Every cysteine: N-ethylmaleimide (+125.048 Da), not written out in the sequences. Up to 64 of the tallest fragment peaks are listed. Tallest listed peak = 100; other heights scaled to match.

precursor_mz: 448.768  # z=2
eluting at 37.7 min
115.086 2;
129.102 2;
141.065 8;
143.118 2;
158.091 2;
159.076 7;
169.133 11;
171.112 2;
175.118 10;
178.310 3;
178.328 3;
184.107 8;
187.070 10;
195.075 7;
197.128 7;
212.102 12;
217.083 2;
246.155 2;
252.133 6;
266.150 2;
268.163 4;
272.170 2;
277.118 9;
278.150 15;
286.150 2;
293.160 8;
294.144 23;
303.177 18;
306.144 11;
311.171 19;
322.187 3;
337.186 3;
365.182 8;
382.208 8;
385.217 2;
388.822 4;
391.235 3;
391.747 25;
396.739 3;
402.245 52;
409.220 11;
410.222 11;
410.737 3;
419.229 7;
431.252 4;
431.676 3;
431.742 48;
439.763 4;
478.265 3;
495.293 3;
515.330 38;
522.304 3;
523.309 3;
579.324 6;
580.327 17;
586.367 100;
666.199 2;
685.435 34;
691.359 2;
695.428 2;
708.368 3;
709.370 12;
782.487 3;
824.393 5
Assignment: NPVAIVGAR
Confidence: high
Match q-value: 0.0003
Stretches of unproven order: none
Interpreted peaks: 143.118 = internal VA-CO, 158.091 = y1-NH3, 169.133 = internal PV-CO, 171.112 = internal VA, 175.118 = y1, 184.107 = a2, 195.075 = b2-NH3, 197.128 = internal PV, 212.102 = b2, 246.155 = y2, 268.163 = internal PVA, 286.150 = y3-NH3, 293.160 = b3-H2O, 294.144 = b3-NH3, 303.177 = y3, 311.171 = b3, 365.182 = b4-NH3, 382.208 = b4, 385.217 = y4-NH3, 391.747 = y8++, 402.245 = y4, 439.763 = precursor-H2O++, 478.265 = b5-NH3, 495.293 = b5, 515.330 = y5, 586.367 = y6, 685.435 = y7, 782.487 = y8

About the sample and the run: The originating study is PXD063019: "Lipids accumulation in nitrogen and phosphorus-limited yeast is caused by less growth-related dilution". Species listed for the study: Yarrowia lipolytica and Rhodotorula toruloides. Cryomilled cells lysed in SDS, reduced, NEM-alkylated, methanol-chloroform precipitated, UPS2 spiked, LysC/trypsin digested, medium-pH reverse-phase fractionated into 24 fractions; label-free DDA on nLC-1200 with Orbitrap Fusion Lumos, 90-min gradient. The sample: strain: IFO0880; material: cells; method: label-free data-dependent acquisition, Orbitrap Fusion Lumos. Cleavage enzyme: trypsin. MS/MS fragmentation: HCD.